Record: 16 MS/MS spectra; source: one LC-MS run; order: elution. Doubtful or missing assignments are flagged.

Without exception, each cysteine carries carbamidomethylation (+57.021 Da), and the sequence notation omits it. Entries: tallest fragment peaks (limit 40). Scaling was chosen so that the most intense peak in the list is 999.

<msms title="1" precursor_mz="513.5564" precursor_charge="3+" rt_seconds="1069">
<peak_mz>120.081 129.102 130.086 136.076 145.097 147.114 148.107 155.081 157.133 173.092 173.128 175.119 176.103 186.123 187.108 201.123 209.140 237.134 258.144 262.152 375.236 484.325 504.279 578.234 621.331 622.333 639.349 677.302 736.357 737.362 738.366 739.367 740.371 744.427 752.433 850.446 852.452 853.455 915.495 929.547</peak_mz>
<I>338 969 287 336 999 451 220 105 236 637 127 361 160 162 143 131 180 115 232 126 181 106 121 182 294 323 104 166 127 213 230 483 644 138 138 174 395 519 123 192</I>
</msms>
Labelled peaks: 175.12 y1 +R | 578.23 y4 +ENC | 677.30 y5 +V | 120.08 imm. F
Leading candidate: HFGVSM[Oxidation]DAVENCR selected as M+1
Chance of being right: 0.50
Other contenders: KEECLSDVGCGER (confidence 0.15)
Another sequence also explains some of the peaks.

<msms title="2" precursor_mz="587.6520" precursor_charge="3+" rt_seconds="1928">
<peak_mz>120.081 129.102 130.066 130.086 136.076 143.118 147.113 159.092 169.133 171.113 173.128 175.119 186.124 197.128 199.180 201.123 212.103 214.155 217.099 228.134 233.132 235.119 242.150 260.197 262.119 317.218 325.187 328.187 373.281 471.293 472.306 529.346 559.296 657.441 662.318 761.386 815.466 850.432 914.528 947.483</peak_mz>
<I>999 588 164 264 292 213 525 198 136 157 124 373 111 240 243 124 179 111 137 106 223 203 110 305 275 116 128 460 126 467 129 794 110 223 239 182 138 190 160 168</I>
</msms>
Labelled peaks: 175.12 y1 +R | 529.35 y5 | 662.32 b6 | 761.39 b7 +V
Leading candidate: KM[Oxidation]LDSAVAGDNIGALLR selected as M+1
Chance of being right: 0.85
Elemental formula: C74H130N22O25S; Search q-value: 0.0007

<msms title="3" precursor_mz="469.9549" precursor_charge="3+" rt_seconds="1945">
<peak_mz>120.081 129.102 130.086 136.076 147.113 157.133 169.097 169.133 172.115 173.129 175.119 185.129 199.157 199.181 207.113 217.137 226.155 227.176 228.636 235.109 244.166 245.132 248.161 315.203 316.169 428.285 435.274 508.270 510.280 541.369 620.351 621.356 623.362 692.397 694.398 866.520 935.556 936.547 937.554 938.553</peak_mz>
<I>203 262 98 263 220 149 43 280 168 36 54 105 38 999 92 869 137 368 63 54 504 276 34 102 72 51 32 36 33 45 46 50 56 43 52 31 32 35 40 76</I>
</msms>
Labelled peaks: 147.11 y1 +K | 244.17 y2 +P | 315.20 y3 +A | 428.29 y4 +L | 541.37 y5 +I | 227.18 b2 +IL | 129.10 y1-H2O | 130.09 y1-NH3 | 226.16 y2-H2O | 621.36 b12-NH3^2+ | 199.18 a2 | 316.17 MLA internal | 435.27 HILA internal
Leading candidate: ILMLAANHILAPK selected as M+3
Chance of being right: 0.99
Elemental formula: C65H113N17O15S; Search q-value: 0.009

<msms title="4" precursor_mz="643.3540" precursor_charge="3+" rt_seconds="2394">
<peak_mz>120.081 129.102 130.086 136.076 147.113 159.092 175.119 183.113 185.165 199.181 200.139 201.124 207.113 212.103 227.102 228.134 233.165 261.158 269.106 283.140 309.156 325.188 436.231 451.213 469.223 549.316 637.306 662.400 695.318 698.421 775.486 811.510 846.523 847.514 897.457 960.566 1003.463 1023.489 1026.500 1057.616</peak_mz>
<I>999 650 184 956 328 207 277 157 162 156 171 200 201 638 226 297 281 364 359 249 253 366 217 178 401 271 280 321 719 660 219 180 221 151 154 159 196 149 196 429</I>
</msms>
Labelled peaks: 147.11 y1 +K | 261.16 y2 +N | 698.42 y6 | 811.51 y7 +L | 269.11 b2 +HM | 469.22 b4 +SL | 695.32 b6 +PE | 1003.46 b9 +PPN | 129.10 y1-H2O | 130.09 y1-NH3 | 451.21 b4-H2O | 309.16 PPN internal | 325.19 PNI internal
Leading candidate: HMSLPEPPNILPNILNK selected as M+1
Chance of being right: 0.99
Elemental formula: C87H143N23O24S; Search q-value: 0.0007

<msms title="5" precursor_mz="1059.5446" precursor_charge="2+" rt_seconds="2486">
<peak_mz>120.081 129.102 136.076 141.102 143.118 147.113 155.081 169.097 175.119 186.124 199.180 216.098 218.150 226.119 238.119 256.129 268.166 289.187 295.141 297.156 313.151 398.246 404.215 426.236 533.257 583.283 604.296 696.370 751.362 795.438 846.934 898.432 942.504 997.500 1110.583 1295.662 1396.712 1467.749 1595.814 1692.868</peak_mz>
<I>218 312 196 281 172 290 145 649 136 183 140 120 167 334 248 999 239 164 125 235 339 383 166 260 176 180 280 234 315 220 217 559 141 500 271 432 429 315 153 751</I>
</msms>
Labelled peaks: nothing assigned
Leading candidate: unknown

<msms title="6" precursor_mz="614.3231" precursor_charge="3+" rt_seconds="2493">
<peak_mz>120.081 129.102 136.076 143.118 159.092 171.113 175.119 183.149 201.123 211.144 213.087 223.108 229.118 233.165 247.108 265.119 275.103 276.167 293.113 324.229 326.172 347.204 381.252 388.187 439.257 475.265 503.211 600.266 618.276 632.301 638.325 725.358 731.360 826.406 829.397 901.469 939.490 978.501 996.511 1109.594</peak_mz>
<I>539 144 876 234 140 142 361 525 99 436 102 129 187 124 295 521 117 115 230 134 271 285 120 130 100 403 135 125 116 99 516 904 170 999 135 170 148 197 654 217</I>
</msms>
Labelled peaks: 175.12 y1 +R | 276.17 y2 +T | 347.20 y3 +A | 475.27 y4 +Q | 638.33 y5 +Y | 725.36 y6 +S | 826.41 y7 +T | 939.49 y8 +L | 996.51 y9 +G | 1109.59 y10 +L | 293.11 b2 +EY | 618.28 b5 +IDP | 731.36 b6 +L | 901.47 b8 +LG | 978.50 y9-H2O | 275.10 b2-H2O | 388.19 b3-H2O | 503.21 b4-H2O | 600.27 b5-H2O | 265.12 a2 | 143.12 LG-CO internal | 171.11 LG internal | 183.15 PL-CO internal | 201.12 ID-CO internal | 211.14 PL internal | 213.09 DP internal | 229.12 ID internal | 324.23 PLL internal | 326.17 IDP internal | 381.25 PLLG internal | 439.26 IDPL internal | 136.08 imm. Y
Leading candidate: EYIDPLLGLTSYQATR selected as M+1
Chance of being right: 0.99
Elemental formula: C83H130N20O27; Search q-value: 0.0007

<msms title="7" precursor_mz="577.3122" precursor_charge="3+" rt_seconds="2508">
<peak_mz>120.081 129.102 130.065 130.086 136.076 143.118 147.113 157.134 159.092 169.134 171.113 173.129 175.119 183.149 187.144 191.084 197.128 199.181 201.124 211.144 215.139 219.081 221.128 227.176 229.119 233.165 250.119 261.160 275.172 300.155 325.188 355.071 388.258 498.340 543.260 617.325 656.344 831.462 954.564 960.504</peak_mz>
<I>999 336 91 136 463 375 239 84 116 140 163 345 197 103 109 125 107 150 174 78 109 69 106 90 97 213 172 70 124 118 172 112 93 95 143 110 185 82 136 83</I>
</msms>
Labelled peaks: 147.11 y1 +K | 275.17 y3 +GA | 388.26 y4 +I | 617.33 y6 +ND | 831.46 y8 +TL | 960.50 y9 +E | 219.08 b2 +M[Oxidation]A | 543.26 b5 +PVQ | 656.34 b6 +L | 129.10 y1-H2O | 130.09 y1-NH3 | 201.12 y2-NH3 | 191.08 a2 | 325.19 PVQ internal
Leading candidate: M[Oxidation]APVQLLETLNDIGAK selected as M+1
Chance of being right: 0.99
Elemental formula: C75H129N19O25S; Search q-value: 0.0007

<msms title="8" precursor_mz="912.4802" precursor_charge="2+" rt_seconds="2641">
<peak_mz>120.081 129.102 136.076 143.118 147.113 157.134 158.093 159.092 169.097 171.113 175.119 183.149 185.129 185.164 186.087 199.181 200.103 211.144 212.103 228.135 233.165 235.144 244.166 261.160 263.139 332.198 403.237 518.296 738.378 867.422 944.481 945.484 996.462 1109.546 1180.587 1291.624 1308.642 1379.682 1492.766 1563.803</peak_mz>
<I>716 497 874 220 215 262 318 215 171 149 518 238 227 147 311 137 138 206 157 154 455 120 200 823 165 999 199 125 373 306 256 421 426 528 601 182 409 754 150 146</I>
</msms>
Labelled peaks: 175.12 y1 +R | 518.30 y4 +SIE[Methyl] | 738.38 y6 +GY | 867.42 y7 +E | 996.46 y8 +E | 1109.55 y9 +L | 1180.59 y10 +A | 1308.64 y11 +Q | 1379.68 y12 +A | 1492.77 y13 +I | 1563.80 y14 +A | 261.16 b2 +IF | 332.20 b3 +A | 158.09 y1-NH3 | 1291.62 y11-NH3 | 233.17 a2 | 157.13 AI-CO internal | 185.13 AI internal | 200.10 AQ internal | 403.24 FAIA internal | 120.08 imm. F | 136.08 imm. Y
Leading candidate: IFAIAQALEEGYSIE[Methyl]R
Chance of being right: 0.85
Elemental formula: C83H130N20O26; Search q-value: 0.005

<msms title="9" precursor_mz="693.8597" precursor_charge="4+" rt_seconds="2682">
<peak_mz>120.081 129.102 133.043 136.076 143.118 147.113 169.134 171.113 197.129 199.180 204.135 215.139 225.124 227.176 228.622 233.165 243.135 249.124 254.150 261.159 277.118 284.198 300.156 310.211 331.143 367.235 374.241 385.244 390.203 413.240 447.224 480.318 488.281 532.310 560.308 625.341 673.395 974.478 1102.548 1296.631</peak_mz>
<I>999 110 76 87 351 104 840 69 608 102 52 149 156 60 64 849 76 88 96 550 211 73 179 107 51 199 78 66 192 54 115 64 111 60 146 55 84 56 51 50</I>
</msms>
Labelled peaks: 147.11 y1 +K | 204.14 y2 +G | 374.24 y4 +LG | 488.28 y5 +N | 625.34 y6 +H | 974.48 y9 +FMA | 1102.55 y10 +Q | 1296.63 y12 +GH | 261.16 b2 +IF | 390.20 b3 +E | 560.31 b5 +LG | 673.40 b6 +I | 129.10 y1-H2O | 233.17 a2 | 532.31 a5 | 143.12 LG-CO internal | 169.13 PV-CO internal | 171.11 LG internal | 197.13 PV internal | 215.14 EL-CO internal | 225.12 EL-H2O internal | 243.14 EL internal | 249.12 FE-CO internal | 277.12 FE internal | 284.20 LGI internal | 300.16 ELG internal | 310.21 IPV internal | 331.14 GIC internal | 367.24 GIPV internal | 413.24 ELGI internal | 447.22 FELG internal | 480.32 PVLGI internal | 120.08 imm. F | 133.04 imm. C(cam) | 136.08 imm. Y
Leading candidate: IFELGIPVLGICYGHQFMAHNLGGK selected as M+1
Chance of being right: 0.98
Elemental formula: C128H195N33O32S2; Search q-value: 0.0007

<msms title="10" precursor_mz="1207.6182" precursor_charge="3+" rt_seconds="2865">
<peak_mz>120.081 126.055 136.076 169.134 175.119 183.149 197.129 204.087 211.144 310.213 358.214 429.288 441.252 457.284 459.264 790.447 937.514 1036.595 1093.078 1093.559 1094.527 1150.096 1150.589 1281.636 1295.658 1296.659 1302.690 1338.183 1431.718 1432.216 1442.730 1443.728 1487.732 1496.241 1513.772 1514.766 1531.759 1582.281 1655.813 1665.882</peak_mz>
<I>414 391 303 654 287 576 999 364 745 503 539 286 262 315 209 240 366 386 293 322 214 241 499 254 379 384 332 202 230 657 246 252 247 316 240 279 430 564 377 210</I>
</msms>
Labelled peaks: 175.12 y1 +R | 211.14 b2 +LP | 310.21 b3 +V | 457.28 b4 +F | 1665.88 y16-NH3 | 183.15 a2 | 429.29 a4 | 120.08 imm. F
Leading candidate: LPVFTAQGM[Oxidation]LFDDRISGAQVAFGDTFKTTLAAGR selected as M+3
Chance of being right: 0.30
Other contenders: LPVFTAQGM[Oxidation]LFDDRISGAQ[Deamidated]VAFGDTFKTTLAAGR selected as M+2 (confidence 0.25)
The extra dalton could be deamidation or an isotope peak.

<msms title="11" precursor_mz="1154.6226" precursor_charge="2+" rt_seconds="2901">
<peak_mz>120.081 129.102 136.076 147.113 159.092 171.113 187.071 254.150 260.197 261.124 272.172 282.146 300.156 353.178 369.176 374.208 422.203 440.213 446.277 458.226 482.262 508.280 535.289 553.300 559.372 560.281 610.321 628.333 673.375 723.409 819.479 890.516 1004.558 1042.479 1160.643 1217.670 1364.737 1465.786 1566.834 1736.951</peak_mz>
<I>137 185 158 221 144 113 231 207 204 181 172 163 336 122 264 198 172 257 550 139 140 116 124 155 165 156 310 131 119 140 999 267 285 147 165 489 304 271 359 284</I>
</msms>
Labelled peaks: 147.11 y1 +K | 260.20 y2 +L | 446.28 y3 +W | 819.48 y6 +PYI | 890.52 y7 +A | 1004.56 y8 +N | 1160.64 y10 +GV | 1217.67 y11 +G | 1364.74 y12 +F | 1465.79 y13 +T | 1566.83 y14 +T | 1736.95 y16 +GL | 187.07 b2 +EG | 300.16 b3 +L | 458.23 b5 +AS | 628.33 b7 +LG | 129.10 y1-H2O | 282.15 b3-H2O | 440.21 b5-H2O | 553.30 b6-H2O | 610.32 b7-H2O | 723.41 b8-H2O | 171.11 GL internal | 261.12 PY internal | 374.21 PYI internal | 673.38 PYIWL internal | 120.08 imm. F | 136.08 imm. Y | 159.09 imm. W
Leading candidate: EGLASLGLTTFGGVNAPYIWLK selected as M+1
Chance of being right: 0.99
Elemental formula: C109H167N25O30; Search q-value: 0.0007

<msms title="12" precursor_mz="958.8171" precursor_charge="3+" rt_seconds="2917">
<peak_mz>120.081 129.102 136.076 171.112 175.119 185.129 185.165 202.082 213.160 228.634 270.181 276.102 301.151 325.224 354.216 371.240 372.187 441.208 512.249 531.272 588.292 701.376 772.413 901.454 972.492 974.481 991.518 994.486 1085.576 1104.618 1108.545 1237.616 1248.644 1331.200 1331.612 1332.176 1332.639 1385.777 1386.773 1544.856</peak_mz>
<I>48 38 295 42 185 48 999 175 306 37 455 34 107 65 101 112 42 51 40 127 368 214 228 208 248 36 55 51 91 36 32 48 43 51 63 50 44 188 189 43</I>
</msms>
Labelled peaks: 175.12 y1 +R | 371.24 y3 +PV | 531.27 y4 +C | 588.29 y5 +G | 701.38 y6 +I | 772.41 y7 +A | 901.45 y8 +E | 972.49 y9 +A | 1085.58 y10 +L | 1248.64 y11 +Y | 994.49 y17^2+ | 1108.55 y19^2+ +LD | 213.16 b2 +VI | 270.18 b3 +G | 354.22 y3-NH3 | 185.17 a2 | 171.11 IG internal | 185.13 LA internal | 276.10 GMS internal | 120.08 imm. F | 136.08 imm. Y
Leading candidate: VIGMSGLLDGSRFEYYLAEAIGCPVR selected as M+1
Chance of being right: 0.99
Elemental formula: C128H201N33O38S2; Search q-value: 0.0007

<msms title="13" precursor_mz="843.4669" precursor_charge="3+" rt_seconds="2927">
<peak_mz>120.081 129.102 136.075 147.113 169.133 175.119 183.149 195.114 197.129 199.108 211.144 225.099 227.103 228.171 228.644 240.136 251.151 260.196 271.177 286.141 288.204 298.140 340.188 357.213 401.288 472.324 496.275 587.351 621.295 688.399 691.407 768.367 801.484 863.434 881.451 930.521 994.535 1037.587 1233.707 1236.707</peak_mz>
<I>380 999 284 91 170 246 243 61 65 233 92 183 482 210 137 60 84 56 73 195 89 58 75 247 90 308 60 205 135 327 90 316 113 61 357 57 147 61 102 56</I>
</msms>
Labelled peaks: 147.11 y1 +K | 260.20 y2 +L | 1037.59 y9 | 1233.71 y11 +PV | 225.10 b2 +HS | 621.30 b6 | 768.37 b7 +F | 881.45 b8 +I | 994.54 b9 +I | 129.10 y1-H2O | 691.41 y6-NH3 | 863.43 b8-H2O | 298.14 PEA internal | 120.08 imm. F | 136.08 imm. Y
Leading candidate: HSPEAVFIIVSNPVDTLTYLALK selected as M+1
Chance of being right: 0.90
Elemental formula: C118H187N27O34; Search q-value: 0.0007

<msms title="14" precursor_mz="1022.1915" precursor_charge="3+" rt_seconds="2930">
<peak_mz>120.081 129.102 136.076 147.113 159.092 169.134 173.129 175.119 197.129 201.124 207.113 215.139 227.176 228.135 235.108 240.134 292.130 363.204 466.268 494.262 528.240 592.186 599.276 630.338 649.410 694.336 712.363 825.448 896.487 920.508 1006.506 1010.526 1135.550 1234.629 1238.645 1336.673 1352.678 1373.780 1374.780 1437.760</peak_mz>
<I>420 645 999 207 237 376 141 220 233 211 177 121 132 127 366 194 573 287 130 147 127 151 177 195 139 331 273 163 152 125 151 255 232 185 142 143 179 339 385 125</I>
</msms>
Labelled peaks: 147.11 y1 +K | 207.11 y3^2+ +EH | 528.24 y4 +D | 599.28 y5 +A | 712.36 y6 +L | 825.45 y7 +I | 896.49 y8 +A | 1010.53 y9 +N | 1352.68 y12 +DNL | 1006.51 b8 | 1135.55 b9 +E | 1234.63 b10 +V | 129.10 y1-H2O | 240.13 b2-H2O | 136.08 imm. Y
Leading candidate: EKIETEYLEVLSYIDNLNAILADEHK selected as M+2
Chance of being right: 0.90
Elemental formula: C137H216N32O47; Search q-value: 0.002

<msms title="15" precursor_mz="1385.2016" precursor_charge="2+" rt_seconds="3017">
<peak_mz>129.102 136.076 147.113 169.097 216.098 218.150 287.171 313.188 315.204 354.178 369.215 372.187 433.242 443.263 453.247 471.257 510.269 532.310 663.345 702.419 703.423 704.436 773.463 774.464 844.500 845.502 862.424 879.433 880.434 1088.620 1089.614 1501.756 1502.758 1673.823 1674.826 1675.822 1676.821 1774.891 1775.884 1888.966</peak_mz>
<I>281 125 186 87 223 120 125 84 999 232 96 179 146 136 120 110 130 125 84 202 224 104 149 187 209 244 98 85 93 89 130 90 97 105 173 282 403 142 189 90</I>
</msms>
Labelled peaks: nothing assigned
Leading candidate: no peptide assigned

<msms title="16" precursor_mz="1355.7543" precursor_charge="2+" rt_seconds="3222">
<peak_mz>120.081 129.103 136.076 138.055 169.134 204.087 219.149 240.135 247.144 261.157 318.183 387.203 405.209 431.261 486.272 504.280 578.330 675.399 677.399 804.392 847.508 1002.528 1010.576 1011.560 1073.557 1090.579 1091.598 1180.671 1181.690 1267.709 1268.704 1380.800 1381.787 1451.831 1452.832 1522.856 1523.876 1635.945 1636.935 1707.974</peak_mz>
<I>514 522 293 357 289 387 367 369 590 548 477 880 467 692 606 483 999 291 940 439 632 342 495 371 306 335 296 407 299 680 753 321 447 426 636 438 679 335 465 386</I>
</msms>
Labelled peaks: 261.16 y2 +NK | 431.26 y4 +GL | 578.33 y5 +F | 677.40 y6 +V | 847.51 y8 +GI | 1010.58 y9 +Y | 1180.67 y11 +GL | 1267.71 y12 +S | 1380.80 y13 +I | 1451.83 y14 +A | 1522.86 y15 +A | 1635.95 y16 +L | 247.14 b2 +VF | 318.18 b3 +A | 405.21 b4 +S | 504.28 b5 +V | 1002.53 b10 | 1073.56 b11 +A | 129.10 y1-H2O | 387.20 b4-H2O | 486.27 b5-H2O | 219.15 a2 | 120.08 imm. F | 136.08 imm. Y | 1268.70 y12 M+1 | 1452.83 y14 M+1 | 1636.94 y16 M+1
Leading candidate: VFASVLGEQAALAAISGLYGIVFGLNK selected as M+2
Chance of being right: 0.99
Elemental formula: C127H202N30O35; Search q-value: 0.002

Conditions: Proteins were subjected to digestion with trypsin. The spectra come from Q Exactive HF, and fragmentation was by HCD.